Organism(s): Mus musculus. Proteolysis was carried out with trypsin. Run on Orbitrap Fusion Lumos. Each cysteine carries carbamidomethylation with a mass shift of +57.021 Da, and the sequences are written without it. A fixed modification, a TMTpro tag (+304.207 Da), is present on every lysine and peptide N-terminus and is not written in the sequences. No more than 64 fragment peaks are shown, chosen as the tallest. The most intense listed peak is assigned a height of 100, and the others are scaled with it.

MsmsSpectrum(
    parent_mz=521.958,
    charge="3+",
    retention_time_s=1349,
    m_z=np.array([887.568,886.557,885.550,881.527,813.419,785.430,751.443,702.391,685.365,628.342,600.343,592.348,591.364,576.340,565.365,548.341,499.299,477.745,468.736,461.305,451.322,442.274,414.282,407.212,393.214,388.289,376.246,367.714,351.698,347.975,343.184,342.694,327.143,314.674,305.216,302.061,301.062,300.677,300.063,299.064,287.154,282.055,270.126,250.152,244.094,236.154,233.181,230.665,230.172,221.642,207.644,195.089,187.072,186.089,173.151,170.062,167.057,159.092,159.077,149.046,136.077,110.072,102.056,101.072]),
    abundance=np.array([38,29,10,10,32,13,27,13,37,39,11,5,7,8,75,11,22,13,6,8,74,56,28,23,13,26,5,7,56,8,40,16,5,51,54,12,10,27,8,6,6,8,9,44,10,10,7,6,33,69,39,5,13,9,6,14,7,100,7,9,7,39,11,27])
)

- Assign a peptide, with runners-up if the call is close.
  #1 HGEGQWNK [firm, 99%]

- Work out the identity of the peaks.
  451.322 -> y1; 565.365 -> y2; 751.443 -> y3; 442.274 -> b1; 221.642 -> b1(2+); 499.299 -> b2; 250.152 -> b2(2+); 628.342 -> b3; 314.674 -> b3(2+); 685.365 -> b4; 343.184 -> b4(2+); 813.419 -> b5; 407.212 -> b5(2+); 548.341 -> y2-NH3; 367.714 -> y3-NH3(2+); 414.282 -> a1; 600.343 -> a3; 785.430 -> a5; 159.077 -> GE-CO internal; 186.089 -> GQ internal; 187.072 -> GE internal; 244.094 -> GEG internal; 101.072 -> imm(Q); 102.056 -> imm(E); 110.072 -> imm(H); 159.092 -> imm(W); 305.216 -> whole tag